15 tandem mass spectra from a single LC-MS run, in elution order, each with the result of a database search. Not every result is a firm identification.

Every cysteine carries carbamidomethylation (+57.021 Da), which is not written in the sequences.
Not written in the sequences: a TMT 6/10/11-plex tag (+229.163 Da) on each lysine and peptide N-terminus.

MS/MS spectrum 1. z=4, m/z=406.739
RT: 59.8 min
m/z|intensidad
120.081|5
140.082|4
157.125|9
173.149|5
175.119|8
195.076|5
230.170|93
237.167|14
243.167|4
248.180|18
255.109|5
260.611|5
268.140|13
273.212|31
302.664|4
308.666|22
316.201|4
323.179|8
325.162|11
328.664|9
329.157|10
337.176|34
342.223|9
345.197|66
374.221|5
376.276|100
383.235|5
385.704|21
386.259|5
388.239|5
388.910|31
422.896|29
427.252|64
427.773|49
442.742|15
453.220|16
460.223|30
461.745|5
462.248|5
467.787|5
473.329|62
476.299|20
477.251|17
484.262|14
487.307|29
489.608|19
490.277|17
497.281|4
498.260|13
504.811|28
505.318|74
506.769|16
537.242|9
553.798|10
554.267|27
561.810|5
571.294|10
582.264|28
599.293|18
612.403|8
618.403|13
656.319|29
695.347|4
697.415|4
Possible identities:
1. DDRGPPQRPK | 0.99
Mods: only the fixed ones | Backbone bonds with an ion: 8 of 9 | Source protein: Eukaryotic translation initiation factor 4B (EIF4B, P23588) | Residues: 324-333
Annotated peaks: 230.170: tag ion | 237.167: y(2)^2 | 308.666: b(3)^2 | 328.664: b(4)-NH3^2 | 329.157: int(DRG) | 337.176: b(4)^2 | 345.197: b(1) | 376.276: y(1) | 385.704: b(5)^2 | 388.910: y(8)^3 | 427.252: y(9)^3 | 427.773: y(5)^2 | 460.223: b(2) | 467.787: y(6)-NH3^2 | 473.329: y(2) | 476.299: y(6)^2 | 498.260: b(7)^2 | 504.811: y(7)^2 | 599.293: b(3)-NH3 | 612.403: y(3)-NH3 | 656.319: b(4)-NH3

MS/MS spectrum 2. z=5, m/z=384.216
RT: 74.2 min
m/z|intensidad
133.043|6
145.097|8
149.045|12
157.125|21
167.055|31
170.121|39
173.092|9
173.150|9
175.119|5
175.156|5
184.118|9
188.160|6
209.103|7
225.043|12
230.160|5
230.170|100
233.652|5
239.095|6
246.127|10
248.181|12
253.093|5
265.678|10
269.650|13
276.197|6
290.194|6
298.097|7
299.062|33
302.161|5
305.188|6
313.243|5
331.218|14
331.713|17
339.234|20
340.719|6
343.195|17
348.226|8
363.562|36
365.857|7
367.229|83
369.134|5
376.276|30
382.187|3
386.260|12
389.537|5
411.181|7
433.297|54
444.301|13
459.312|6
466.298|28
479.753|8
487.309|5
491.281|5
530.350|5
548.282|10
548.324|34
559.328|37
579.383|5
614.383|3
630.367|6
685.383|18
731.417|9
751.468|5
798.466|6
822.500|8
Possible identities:
1. HVLTAAHCIHDGK | 0.99
Mods: only the fixed ones | Backbone bonds with an ion: 12 of 12 | Source protein: Serine protease 23 (PRSS23, O95084) | Residues: 169-181
Annotated peaks: 133.043: immonium C(cam) | 145.097: int(TA-CO) | 173.092: int(TA) | 184.118: b(1)^2 | 209.103: int(AH) | 230.170: tag ion | 233.652: b(2)^2 | 253.093: int(HD) | 290.194: b(3)^2 | 298.097: int(HC) | 331.713: b(4)-H2O^2 | 339.234: a(1) | 340.719: b(4)^2 | 343.195: y(4)^2 | 365.857: y(7)^3 | 367.229: b(1) | 369.134: int(AHC) | 376.276: y(1) | 389.537: y(8)^3 | 411.181: int(HCI) | 433.297: y(2) | 466.298: b(2) | 479.753: y(6)^2 | 548.282: y(7)^2 | 548.324: y(3) | 579.383: b(3) | 685.383: y(4) | 751.468: b(5) | 798.466: y(5) | 822.500: b(6)

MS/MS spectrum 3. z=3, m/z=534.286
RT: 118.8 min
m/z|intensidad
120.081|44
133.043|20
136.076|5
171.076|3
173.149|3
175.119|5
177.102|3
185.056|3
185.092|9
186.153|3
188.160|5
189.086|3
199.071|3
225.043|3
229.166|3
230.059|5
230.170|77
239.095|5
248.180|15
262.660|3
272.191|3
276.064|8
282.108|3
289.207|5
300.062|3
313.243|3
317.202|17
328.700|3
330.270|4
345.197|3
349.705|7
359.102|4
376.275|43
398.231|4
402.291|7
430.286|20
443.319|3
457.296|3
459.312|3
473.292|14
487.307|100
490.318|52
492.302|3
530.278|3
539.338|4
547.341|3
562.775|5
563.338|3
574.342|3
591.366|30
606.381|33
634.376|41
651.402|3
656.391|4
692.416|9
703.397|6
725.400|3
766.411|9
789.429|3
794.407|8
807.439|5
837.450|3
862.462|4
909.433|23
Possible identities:
1. SLGFCDTTNK | 0.99
Mods: only the fixed ones | Backbone bonds with an ion: 9 of 9 | Source protein: Complement C1q subcomponent subunit A (C1QA, P02745) | Residues: 186-195
Annotated peaks: 120.081: immonium F | 133.043: immonium C(cam) | 230.170: tag ion | 276.064: int(CD) | 289.207: a(1) | 317.202: b(1) | 376.275: y(1) | 402.291: a(2) | 430.286: b(2) | 459.312: a(3) | 473.292: y(2)-NH3 | 487.307: b(3) | 490.318: y(2) | 574.342: y(3)-NH3 | 591.366: y(3) | 606.381: a(4) | 634.376: b(4) | 692.416: y(4) | 766.411: a(5) | 789.429: y(5)-H2O | 794.407: b(5) | 807.439: y(5) | 909.433: b(6)

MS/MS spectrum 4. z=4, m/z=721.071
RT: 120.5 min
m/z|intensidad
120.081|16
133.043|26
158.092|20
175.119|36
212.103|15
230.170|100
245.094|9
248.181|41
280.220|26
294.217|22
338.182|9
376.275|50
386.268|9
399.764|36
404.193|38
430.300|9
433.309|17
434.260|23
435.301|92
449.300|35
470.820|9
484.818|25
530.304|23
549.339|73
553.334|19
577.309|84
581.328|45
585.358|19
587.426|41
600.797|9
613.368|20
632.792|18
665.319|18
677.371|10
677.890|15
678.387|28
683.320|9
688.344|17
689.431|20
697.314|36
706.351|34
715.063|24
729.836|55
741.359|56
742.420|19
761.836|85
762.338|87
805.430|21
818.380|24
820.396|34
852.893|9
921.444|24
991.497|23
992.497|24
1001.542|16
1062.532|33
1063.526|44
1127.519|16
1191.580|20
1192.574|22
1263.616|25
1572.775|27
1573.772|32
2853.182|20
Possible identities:
1. FGFCPM(ox)AAHEEICTTNEGVM(ox)YR | 0.90
Mods: oxidation on M6 and oxidation on M20 | Backbone bonds with an ion: 10 of 21 | Source protein: Fibronectin (FN1, P02751) | Residues: 458-479
Annotated peaks: 120.081: immonium F | 133.043: immonium C(cam) | 158.092: y(1)-NH3 | 175.119: y(1) | 230.170: tag ion | 338.182: y(2) | 434.260: b(2) | 553.334: a(3) | 577.309: y(5)-CH4SO | 581.328: b(3) | 632.792: b(9)^2 | 697.314: b(10)^2 | 706.351: y(6)-CH4SO | 741.359: b(4) | 761.836: b(11)^2 | 762.338: b(11)^2 M+1 | 818.380: b(12)^2 | 820.396: b(5)-H2O | 921.444: y(8)-CH4SO | 1063.526: b(8)-CH4SO | 1127.519: b(8)

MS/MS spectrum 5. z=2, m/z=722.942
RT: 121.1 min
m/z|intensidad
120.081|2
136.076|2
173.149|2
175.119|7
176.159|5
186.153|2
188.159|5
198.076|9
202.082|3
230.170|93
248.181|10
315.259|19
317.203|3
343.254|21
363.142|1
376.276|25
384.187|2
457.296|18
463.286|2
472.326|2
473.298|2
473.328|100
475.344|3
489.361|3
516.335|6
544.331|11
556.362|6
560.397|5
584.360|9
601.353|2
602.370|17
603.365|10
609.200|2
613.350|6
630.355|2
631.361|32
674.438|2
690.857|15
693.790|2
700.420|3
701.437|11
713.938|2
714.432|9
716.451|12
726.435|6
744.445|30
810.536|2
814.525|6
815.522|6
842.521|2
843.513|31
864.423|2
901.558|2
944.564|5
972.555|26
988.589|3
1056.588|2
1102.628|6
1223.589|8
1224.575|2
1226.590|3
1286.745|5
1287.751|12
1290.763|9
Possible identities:
1. LNSSIVEPK | 0.99
Mods: only the fixed ones | Backbone bonds with an ion: 8 of 8 | Source protein: Nuclear factor NF-kappa-B p100 subunit (NFKB2, Q00653) | Residues: 20-28
Annotated peaks: 202.082: int(NS) | 230.170: tag ion | 315.259: a(1) | 343.254: b(1) | 376.276: y(1) | 457.296: b(2) | 473.328: y(2) | 516.335: a(3) | 544.331: b(3) | 584.360: y(3)-H2O | 602.370: y(3) | 603.365: a(4) | 613.350: b(4)-H2O | 631.361: b(4) | 701.437: y(4) | 713.938: prec-H2O^2 | 714.432: prec-NH3^2 | 716.451: a(5) | 726.435: b(5)-H2O | 744.445: b(5) | 814.525: y(5) | 815.522: a(6) | 843.513: b(6) | 901.558: y(6) | 944.564: a(7) | 972.555: b(7) | 988.589: y(7) | 1102.628: y(8)

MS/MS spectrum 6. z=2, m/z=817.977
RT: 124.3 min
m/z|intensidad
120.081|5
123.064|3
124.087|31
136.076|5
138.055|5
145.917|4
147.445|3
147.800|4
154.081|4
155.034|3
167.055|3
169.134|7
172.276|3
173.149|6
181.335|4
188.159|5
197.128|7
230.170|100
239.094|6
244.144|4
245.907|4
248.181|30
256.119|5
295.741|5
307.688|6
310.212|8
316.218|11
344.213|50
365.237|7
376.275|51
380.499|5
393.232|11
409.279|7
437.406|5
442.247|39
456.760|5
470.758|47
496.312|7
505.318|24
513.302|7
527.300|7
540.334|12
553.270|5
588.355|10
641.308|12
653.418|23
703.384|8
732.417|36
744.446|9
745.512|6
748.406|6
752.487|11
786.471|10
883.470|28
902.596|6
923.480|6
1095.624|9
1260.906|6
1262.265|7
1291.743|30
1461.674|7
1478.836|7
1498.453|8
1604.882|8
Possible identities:
1. NPVLVSQYEK | 0.98
Mods: only the fixed ones | Backbone bonds with an ion: 6 of 9 | Source protein: Archaemetzincin-2 (AMZ2, Q86W34) | Residues: 19-28
Annotated peaks: 136.076: immonium Y | 230.170: tag ion | 310.212: int(PVL) | 316.218: a(1) | 344.213: b(1) | 376.275: y(1) | 409.279: int(PVLV) | 496.312: int(PVLVS) | 505.318: y(2) | 540.334: b(3) | 653.418: b(4) | 752.487: b(5) | 883.470: y(5) | 1095.624: y(7) | 1291.743: y(9)

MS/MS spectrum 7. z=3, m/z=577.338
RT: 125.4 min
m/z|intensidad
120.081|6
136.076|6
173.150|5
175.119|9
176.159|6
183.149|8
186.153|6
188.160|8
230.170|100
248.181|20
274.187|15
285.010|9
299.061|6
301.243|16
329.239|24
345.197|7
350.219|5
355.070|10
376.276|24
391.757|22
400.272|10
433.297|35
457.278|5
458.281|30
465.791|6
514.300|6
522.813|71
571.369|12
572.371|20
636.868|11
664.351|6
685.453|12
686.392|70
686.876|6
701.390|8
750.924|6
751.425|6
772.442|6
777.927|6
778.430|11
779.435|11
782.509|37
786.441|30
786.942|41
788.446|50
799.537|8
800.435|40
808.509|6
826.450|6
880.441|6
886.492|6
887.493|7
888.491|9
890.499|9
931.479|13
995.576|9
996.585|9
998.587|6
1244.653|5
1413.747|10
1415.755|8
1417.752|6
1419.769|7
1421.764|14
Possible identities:
1. VELDNMPLRGK | 0.99
Mods: only the fixed ones | Backbone bonds with an ion: 8 of 10 | Source protein: Non-POU domain-containing octamer-binding protein (NONO, Q15233) | Residues: 127-137
Annotated peaks: 230.170: tag ion | 301.243: a(1) | 329.239: b(1) | 376.276: y(1) | 391.757: y(5)-NH3^2 | 400.272: y(5)^2 | 433.297: y(2) | 457.278: y(6)-NH3^2 | 458.281: b(2) | 465.791: y(6)^2 | 514.300: y(7)-NH3^2 | 522.813: y(7)^2 | 571.369: b(3) | 572.371: y(3)-NH3 | 636.868: y(9)^2 | 685.453: y(4)-NH3 | 686.392: b(4) | 701.390: y(10)^2 | 772.442: a(5) | 782.509: y(5)-NH3 | 799.537: y(5) | 800.435: b(5) | 931.479: b(6)

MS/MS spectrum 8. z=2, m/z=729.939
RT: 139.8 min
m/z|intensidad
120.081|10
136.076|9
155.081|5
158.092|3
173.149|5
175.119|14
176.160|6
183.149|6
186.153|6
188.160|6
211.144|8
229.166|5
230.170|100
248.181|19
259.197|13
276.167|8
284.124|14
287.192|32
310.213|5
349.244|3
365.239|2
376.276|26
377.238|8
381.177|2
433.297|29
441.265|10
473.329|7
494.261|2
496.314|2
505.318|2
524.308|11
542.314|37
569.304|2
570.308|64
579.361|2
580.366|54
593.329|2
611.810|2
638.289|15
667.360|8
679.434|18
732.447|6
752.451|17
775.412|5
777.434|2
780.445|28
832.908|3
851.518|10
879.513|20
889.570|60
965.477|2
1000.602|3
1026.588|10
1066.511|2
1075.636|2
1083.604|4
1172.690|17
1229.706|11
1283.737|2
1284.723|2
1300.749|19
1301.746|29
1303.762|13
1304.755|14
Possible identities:
1. GAPDPLFGVK | 0.50
2. GAPDPFLGVK | 0.20
The order of two neighbouring residues is in doubt.
Annotated peaks for the leading candidate: 120.081: immonium F | 230.170: tag ion | 259.197: a(1) | 284.124: int(APD) | 287.192: b(1) | 376.276: y(1) | 381.177: int(APDP) | 542.314: a(4) | 570.308: b(4) | 667.360: b(5) | 679.434: y(4) | 752.451: a(6) | 780.445: b(6) | 889.570: y(6) | 1083.604: b(9) | 1172.690: y(9)

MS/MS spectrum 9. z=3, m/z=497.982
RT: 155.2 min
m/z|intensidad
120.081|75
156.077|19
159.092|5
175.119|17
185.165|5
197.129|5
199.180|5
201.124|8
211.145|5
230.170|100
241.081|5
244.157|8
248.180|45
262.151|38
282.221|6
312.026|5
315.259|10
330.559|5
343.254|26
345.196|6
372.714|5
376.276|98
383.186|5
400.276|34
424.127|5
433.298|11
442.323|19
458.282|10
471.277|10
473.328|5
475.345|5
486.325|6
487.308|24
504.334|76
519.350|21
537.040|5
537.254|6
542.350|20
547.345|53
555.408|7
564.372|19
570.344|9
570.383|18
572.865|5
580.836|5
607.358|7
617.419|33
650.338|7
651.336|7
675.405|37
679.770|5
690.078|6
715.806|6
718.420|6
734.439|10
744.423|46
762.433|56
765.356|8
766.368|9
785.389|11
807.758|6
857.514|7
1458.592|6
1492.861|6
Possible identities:
1. IGFQSLIQK | 0.99
Mods: only the fixed ones | Backbone bonds with an ion: 8 of 8 | Source protein: Myotubularin-related protein 12 (MTMR12, Q9C0I1) | Residues: 417-425
Annotated peaks: 120.081: immonium F | 201.124: int(SL) | 230.170: tag ion | 244.157: y(2)-NH3^2 | 315.259: a(1) | 343.254: b(1) | 376.276: y(1) | 400.276: b(2) | 486.325: y(2)-H2O | 487.308: y(2)-NH3 | 504.334: y(2) | 519.350: a(3) | 547.345: b(3) | 617.419: y(3) | 675.405: b(4) | 734.439: a(5) | 744.423: b(5)-H2O | 762.433: b(5) | 857.514: b(6)-H2O

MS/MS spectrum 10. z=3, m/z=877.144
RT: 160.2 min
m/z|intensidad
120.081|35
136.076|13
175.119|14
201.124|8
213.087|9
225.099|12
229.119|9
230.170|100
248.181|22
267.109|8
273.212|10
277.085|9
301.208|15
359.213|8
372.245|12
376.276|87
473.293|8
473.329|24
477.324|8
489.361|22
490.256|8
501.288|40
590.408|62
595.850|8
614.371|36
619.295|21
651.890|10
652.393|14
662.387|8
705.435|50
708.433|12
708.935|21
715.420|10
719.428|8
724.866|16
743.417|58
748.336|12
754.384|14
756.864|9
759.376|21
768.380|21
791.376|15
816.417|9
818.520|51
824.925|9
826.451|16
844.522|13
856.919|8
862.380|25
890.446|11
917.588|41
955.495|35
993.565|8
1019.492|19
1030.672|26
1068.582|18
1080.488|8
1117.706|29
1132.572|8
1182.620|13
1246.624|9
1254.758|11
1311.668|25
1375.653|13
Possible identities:
1. AAELEM(ox)ELNEHSLVIDTLK | 0.99
Mods: oxidation on M6 | Backbone bonds with an ion: 18 of 18 | Source protein: Prefoldin subunit 2 (PFDN2, Q9UHV9) | Residues: 44-62
Annotated peaks: 201.124: int(SL) | 225.099: int(HS) | 229.119: int(ID) | 230.170: tag ion | 267.109: int(EH) | 273.212: a(1) | 277.085: int(EM(ox)) | 301.208: b(1) | 372.245: b(2) | 376.276: y(1) | 473.293: a(3) | 489.361: y(2) | 501.288: b(3) | 590.408: y(3) | 614.371: b(4) | 705.435: y(4) | 715.420: a(5) | 743.417: b(5) | 756.864: b(11)^2 | 791.376: b(12)-H2O^2 | 818.520: y(5) | 826.451: b(6)-CH4SO | 856.919: b(13)^2 | 890.446: b(6) | 917.588: y(6) | 955.495: b(7)-CH4SO | 1019.492: b(7) | 1030.672: y(7) | 1068.582: b(8)-CH4SO | 1117.706: y(8) | 1132.572: b(8) | 1182.620: b(9)-CH4SO | 1246.624: b(9) | 1254.758: y(9) | 1311.668: b(10)-CH4SO | 1375.653: b(10)

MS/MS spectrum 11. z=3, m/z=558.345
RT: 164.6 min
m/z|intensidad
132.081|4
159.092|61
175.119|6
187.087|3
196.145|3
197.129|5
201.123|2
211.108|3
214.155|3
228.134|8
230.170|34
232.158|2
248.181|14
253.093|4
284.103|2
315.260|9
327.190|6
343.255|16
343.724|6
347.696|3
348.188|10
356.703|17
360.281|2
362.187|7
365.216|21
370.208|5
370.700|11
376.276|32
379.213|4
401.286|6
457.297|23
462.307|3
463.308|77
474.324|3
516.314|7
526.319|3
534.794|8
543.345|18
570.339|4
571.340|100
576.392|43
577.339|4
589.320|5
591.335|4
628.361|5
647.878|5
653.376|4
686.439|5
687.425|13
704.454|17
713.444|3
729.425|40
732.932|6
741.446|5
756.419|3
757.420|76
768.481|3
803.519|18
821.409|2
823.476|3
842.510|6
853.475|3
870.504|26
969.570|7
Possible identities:
1. INNWIVQLSK | 0.99
Mods: only the fixed ones | Backbone bonds with an ion: 9 of 9
Annotated peaks: 159.092: immonium W | 201.123: int(LS) | 228.134: int(VQ) | 230.170: tag ion | 232.158: y(2)^2 | 315.260: a(1) | 343.255: b(1) | 343.724: y(4)-H2O^2 | 376.276: y(1) | 457.297: b(2) | 463.308: y(2) | 543.345: a(3) | 571.340: b(3) | 576.392: y(3) | 686.439: y(4)-H2O | 687.425: y(4)-NH3 | 704.454: y(4) | 729.425: a(4) | 757.420: b(4) | 803.519: y(5) | 842.510: a(5) | 853.475: b(5)-NH3 | 870.504: b(5) | 969.570: b(6)

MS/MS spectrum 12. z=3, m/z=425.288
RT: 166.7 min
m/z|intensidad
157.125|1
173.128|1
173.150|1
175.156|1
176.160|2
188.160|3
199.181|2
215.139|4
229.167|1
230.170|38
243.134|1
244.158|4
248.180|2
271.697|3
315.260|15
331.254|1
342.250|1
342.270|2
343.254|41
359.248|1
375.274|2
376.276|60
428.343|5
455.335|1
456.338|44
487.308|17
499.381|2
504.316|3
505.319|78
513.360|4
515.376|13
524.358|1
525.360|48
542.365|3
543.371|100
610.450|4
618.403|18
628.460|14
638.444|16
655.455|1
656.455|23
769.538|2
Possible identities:
1. LISLIEK | 0.60
2. LLSLLEK | 0.35
I/L variants: identical fragment masses.
Annotated peaks for the leading candidate: 215.139: int(IE-CO) | 230.170: tag ion | 243.134: int(IE) | 244.158: y(2)-H2O^2 | 315.260: a(1) | 343.254: b(1) | 359.248: y(1)-NH3 | 376.276: y(1) | 428.343: a(2) | 456.338: b(2) | 487.308: y(2)-H2O | 505.319: y(2) | 515.376: a(3) | 525.360: b(3)-H2O | 543.371: b(3) | 618.403: y(3) | 628.460: a(4) | 638.444: b(4)-H2O | 656.455: b(4) | 769.538: b(5)

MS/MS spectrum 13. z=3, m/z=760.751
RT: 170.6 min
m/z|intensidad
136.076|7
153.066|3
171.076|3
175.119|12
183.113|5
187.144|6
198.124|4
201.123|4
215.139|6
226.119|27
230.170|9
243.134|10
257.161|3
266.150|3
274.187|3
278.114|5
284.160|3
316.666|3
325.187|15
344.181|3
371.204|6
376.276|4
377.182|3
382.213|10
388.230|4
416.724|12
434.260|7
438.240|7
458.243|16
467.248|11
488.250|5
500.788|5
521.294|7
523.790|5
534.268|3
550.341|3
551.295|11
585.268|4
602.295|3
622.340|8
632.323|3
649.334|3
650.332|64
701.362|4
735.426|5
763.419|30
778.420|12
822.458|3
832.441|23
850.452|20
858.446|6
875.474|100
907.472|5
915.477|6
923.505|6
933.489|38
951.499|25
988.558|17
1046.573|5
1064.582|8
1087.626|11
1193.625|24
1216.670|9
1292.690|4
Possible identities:
1. GFSELSTLEVLPQVYNVR | 0.99
Mods: only the fixed ones | Backbone bonds with an ion: 15 of 17 | Source protein: tRNA (adenine(58)-N(1))-methyltransferase catalytic subunit TRMT61A (TRMT61A, Q96FX7) | Residues: 224-241
Annotated peaks: 136.076: immonium Y | 175.119: y(1) | 183.113: int(LS-H2O) | 187.144: int(TL-CO) | 198.124: int(PQ-CO) | 201.123: int(LS) | 215.139: int(TL) | 226.119: int(PQ) | 230.170: tag ion | 243.134: int(EL) | 257.161: y(2)-NH3 | 274.187: y(2) | 278.114: int(YN) | 325.187: int(PQV) | 344.181: int(TLE) | 371.204: y(3)-NH3 | 377.182: int(VYN) | 388.230: y(3) | 434.260: b(2) | 438.240: y(7)^2 | 488.250: int(PQVY) | 521.294: b(3) | 534.268: y(4)-NH3 | 551.295: y(4) | 602.295: int(PQVYN) | 622.340: a(4) | 632.323: b(4)-H2O | 650.332: b(4) | 701.362: int(PQVYNV) | 735.426: a(5) | 763.419: b(5) | 778.420: y(6) | 822.458: a(6) | 832.441: b(6)-H2O | 850.452: b(6) | 858.446: y(7)-NH3 | 875.474: y(7) | 923.505: a(7) | 933.489: b(7)-H2O | 951.499: b(7) | 988.558: y(8) | 1046.573: b(8)-H2O | 1064.582: b(8) | 1087.626: y(9) | 1193.625: b(9) | 1216.670: y(10) | 1292.690: b(10)

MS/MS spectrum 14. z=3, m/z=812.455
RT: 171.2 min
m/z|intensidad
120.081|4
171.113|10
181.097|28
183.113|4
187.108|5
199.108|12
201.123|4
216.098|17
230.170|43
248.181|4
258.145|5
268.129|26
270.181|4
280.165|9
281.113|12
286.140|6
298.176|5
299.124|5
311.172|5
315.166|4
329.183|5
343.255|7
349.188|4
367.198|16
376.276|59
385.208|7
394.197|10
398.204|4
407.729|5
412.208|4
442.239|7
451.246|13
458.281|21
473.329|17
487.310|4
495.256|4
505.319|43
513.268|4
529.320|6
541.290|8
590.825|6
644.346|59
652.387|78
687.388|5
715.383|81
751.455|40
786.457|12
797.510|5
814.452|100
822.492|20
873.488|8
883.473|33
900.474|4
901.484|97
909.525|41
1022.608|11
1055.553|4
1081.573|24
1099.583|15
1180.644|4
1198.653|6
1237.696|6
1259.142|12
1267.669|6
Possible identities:
1. LDADAVSPTVSQLSAVFEK | 0.99
Mods: only the fixed ones | Backbone bonds with an ion: 16 of 18 | Source protein: Neurabin-2 (PPP1R9B, Q96SB3) | Residues: 199-217
Annotated peaks: 120.081: immonium F | 171.113: int(AV) | 181.097: int(PT-H2O) | 183.113: int(TV-H2O) | 187.108: int(VS) | 199.108: int(PT) | 201.123: int(TV) | 216.098: int(SQ) | 230.170: tag ion | 258.145: int(AVS) | 280.165: int(PTV-H2O) | 286.140: int(DAV) | 298.176: int(PTV) | 311.172: int(SQL-H2O) | 315.166: int(VSQ) | 329.183: int(SQL) | 343.255: b(1) | 376.276: y(1) | 385.208: int(VSPT) | 458.281: b(2) | 487.310: y(2)-H2O | 505.319: y(2) | 513.268: int(PTVSQ) | 529.320: b(3) | 644.346: b(4) | 652.387: y(3) | 687.388: a(5) | 715.383: b(5) | 751.455: y(4) | 786.457: a(6) | 814.452: b(6) | 822.492: y(5) | 873.488: a(7) | 883.473: b(7)-H2O | 901.484: b(7) | 909.525: y(6) | 1022.608: y(7) | 1081.573: b(9)-H2O | 1099.583: b(9) | 1180.644: b(10)-H2O | 1198.653: b(10) | 1237.696: y(9) | 1267.669: b(11)-H2O

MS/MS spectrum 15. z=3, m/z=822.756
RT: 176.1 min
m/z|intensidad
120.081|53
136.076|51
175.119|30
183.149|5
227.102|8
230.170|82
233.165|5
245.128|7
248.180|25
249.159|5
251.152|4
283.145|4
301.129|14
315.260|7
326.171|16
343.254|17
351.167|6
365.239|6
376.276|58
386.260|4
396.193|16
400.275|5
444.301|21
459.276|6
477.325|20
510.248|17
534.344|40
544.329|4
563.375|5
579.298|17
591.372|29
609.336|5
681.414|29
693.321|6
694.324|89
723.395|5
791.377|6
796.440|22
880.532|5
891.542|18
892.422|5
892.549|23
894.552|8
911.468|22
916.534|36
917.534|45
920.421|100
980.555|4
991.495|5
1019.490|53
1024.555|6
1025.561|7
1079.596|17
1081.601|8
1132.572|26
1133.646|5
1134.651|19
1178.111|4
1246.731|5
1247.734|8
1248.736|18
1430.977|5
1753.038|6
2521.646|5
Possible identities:
1. YADDPEVLFYLDDFGTK | 0.99
Mods: only the fixed ones | Backbone bonds with an ion: 13 of 16 | Source protein: Collagen alpha-6(VI) chain (COL6A6, A6NMZ7) | Residues: 853-869
Annotated peaks: 120.081: immonium F | 136.076: immonium Y | 227.102: int(PE) | 230.170: tag ion | 326.171: int(PEV) | 365.239: a(1) | 376.276: y(1) | 477.325: y(2) | 534.344: y(3) | 579.298: b(3) | 681.414: y(4) | 694.324: b(4) | 791.377: b(5) | 796.440: y(5) | 892.422: a(6) | 911.468: y(6) | 920.421: b(6) | 991.495: a(7) | 1019.490: b(7) | 1024.555: y(7) | 1025.561: y(7) M+1 | 1132.572: b(8)
Apparently also in the isolation window: LTFPLDYHLNQPFIFVLR, charge 3, m/z 821.46; its peaks: 175.119: y(1) | 444.301: b(2) | 591.372: b(3) | 891.542: y(7) | 916.534: b(6) | 1079.596: b(7) | 1133.646: y(9) | 1246.731: y(10)

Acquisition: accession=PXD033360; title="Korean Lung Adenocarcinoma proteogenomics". Sample origin: Homo sapiens. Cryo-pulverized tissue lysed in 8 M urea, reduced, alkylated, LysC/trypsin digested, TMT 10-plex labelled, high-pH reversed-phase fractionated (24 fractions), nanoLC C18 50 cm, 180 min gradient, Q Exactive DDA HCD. Sample conditions: material: lung tissue; clinical group: never-smoker lung adenocarcinoma without EGFR or ALK alteration; extract: tryptic peptides, high-pH reversed-phase fraction, global proteome; fraction: 6. Digestion enzyme: trypsin. The spectra come from Q Exactive, and fragmentation was by HCD.